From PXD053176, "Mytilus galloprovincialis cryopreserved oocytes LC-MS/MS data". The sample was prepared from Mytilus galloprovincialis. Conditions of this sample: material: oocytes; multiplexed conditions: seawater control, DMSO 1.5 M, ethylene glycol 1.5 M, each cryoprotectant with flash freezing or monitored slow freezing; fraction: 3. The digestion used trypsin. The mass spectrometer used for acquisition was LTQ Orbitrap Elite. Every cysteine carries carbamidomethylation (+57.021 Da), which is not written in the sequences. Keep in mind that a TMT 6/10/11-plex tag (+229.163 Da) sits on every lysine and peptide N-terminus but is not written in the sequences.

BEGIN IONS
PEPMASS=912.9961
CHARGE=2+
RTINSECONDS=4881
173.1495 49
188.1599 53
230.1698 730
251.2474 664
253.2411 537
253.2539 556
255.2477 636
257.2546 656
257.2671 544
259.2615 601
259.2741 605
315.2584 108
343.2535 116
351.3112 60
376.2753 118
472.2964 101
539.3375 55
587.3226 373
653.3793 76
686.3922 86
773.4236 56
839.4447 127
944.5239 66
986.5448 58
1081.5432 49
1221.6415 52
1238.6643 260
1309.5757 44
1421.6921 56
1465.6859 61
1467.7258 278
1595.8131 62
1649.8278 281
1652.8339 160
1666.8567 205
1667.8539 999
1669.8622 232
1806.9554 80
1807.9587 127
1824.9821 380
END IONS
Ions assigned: [(376.2753, "y1"), (539.3375, "y2"), (653.3793, "y3"), (839.4447, "y5"), (1238.6643, "y9"), (343.2535, "b1"), (472.2964, "b2"), (587.3226, "b3"), (686.3922, "b4"), (773.4236, "b5"), (986.5448, "b7"), (1221.6415, "y9-NH3"), (315.2584, "a1"), (1824.9821, "prec"), (230.1698, "whole tag")]
Match: LEDVSGRGENYK - 0.99
Mods: only the fixed ones
Formula: C73[13C]8H131N19[15N]2O26
Precursor error: -0.4 ppm
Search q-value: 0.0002
Observed mass: 1823.978 Da
Order not fixed by the main ion series: G6-R7, G8-E9